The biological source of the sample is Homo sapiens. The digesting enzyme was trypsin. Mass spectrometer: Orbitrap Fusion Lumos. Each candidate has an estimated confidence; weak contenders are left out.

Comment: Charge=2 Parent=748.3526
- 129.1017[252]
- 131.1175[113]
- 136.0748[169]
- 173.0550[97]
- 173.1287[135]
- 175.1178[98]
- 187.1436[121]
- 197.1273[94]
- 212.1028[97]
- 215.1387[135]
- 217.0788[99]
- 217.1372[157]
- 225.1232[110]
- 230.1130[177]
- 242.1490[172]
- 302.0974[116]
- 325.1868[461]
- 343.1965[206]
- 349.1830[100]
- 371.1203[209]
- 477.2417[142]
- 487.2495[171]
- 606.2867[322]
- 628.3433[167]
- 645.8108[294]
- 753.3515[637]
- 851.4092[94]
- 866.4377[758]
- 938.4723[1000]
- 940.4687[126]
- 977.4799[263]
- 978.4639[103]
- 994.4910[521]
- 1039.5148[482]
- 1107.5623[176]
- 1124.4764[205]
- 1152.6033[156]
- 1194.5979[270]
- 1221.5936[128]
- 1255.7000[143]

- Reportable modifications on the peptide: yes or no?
  No.

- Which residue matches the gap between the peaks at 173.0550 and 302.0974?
  Delta = 129.0424; match: glutamate (E) (residue mass 129.0426).

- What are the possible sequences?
  DGESLQLFEQSSR 99%

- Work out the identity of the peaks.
  b2 173.06, y1 175.12, b3 302.10, y3 349.18, b4-H2O 371.12, y4 477.24, y5 606.29, y6 753.35, y7 866.44, y8-NH3 977.48, y8 994.49, y9 1107.56, y10 1194.60

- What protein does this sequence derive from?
  Phenylalanine--tRNA ligase, mitochondrial (FARS2, O95363), residues 211 to 223.

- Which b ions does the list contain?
  b2 and b3.

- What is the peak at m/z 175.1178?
  The peak at m/z 175.1178 is the ion y1, which here means the last residue (R), charge 1+.

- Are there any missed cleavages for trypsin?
  Zero missed sites.